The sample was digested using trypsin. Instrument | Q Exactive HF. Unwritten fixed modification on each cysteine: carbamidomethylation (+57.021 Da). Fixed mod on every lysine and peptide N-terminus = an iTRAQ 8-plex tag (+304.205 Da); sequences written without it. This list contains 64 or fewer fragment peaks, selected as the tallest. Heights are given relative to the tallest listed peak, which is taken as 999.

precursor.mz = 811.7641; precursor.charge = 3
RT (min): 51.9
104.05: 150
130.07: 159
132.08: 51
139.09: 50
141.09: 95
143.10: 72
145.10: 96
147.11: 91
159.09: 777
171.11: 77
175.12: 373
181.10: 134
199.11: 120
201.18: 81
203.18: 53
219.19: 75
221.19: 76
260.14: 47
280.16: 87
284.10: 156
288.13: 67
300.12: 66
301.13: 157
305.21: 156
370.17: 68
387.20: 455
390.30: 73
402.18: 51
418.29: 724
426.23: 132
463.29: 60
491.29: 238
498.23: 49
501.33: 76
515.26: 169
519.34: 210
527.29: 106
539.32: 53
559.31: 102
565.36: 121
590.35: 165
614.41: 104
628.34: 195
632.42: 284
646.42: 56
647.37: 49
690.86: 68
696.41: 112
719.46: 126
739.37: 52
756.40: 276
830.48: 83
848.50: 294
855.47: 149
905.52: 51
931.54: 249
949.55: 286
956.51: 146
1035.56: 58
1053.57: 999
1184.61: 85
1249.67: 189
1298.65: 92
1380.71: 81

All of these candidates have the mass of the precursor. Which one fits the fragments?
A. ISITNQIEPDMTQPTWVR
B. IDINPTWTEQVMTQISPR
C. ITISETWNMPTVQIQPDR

Option: C; peptide: ITISETWNMPTVQIQPDR. Matched fragment ions of the b and y series: 3 for A, 2 for B and 19 for C.

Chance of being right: 0.99
Assignments: 104.05 -> Imm-M, 159.09 -> Imm-W, 171.11 -> int. PT-CO, 175.12 -> y(1), 181.10 -> int. PT-H2O, 199.11 -> int. PT, 260.14 -> int. TW-CO, 288.13 -> int. TW, 301.13 -> int. WN, 370.17 -> y(3)-NH3, 387.20 -> y(3), 390.30 -> a(1), 402.18 -> int. TWN, 418.29 -> b(1), 426.23 -> int. PTVQ, 498.23 -> y(4)-NH3, 501.33 -> b(2)-H2O, 515.26 -> y(4), 519.34 -> b(2), 527.29 -> y(9)²⁺, 539.32 -> int. PTVQI, 614.41 -> b(3)-H2O, 628.34 -> y(5), 632.42 -> b(3), 719.46 -> b(4), 739.37 -> y(6)-NH3, 756.40 -> y(6), 830.48 -> b(5)-H2O, 848.50 -> b(5), 855.47 -> y(7), 931.54 -> b(6)-H2O, 949.55 -> b(6), 956.51 -> y(8), 1035.56 -> y(9)-H2O, 1053.57 -> y(9), 1184.61 -> y(10), 1249.67 -> b(8), 1298.65 -> y(11), 1380.71 -> b(9)